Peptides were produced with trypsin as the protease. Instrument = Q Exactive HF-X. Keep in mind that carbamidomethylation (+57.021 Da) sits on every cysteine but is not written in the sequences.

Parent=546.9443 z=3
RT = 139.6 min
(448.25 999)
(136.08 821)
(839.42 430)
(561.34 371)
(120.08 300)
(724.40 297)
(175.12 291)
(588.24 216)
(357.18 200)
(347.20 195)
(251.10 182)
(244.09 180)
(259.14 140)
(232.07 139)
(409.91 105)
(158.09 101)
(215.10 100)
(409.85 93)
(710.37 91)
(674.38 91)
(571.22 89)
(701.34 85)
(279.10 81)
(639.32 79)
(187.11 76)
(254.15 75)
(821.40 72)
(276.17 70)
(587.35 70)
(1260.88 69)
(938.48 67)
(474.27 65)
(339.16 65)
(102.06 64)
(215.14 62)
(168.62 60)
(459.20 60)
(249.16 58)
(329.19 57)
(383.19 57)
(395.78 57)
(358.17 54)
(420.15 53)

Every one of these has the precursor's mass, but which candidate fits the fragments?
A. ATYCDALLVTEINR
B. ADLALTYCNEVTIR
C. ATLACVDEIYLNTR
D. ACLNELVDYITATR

D = ACLNELVDYITATR. A count of matched b and y ions gives 1 for A, 1 for B, 2 for C and 12 for D.

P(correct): 0.99
Explained peaks: y1+ (175.12), y2+ (276.17), y3+ (347.20), y4+ (448.25), y5+ (561.34), y6+ (724.40), y7+ (839.42), y8+ (938.48), b2+ (232.07), b4+ (459.20), b5+ (588.24), b6+ (701.34), y1-NH3+ (158.09), y2-NH3+ (259.14), y3-H2O+ (329.19), y7-H2O+ (821.40), y11-NH3++ (639.32), b5-NH3+ (571.22), internal-VD-CO (187.11), internal-VD (215.10), internal-IT (215.14), internal-NE (244.09), internal-DY-CO (251.10), internal-DY (279.10), internal-LNE (357.18), Imm-E (102.06), Imm-Y (136.08)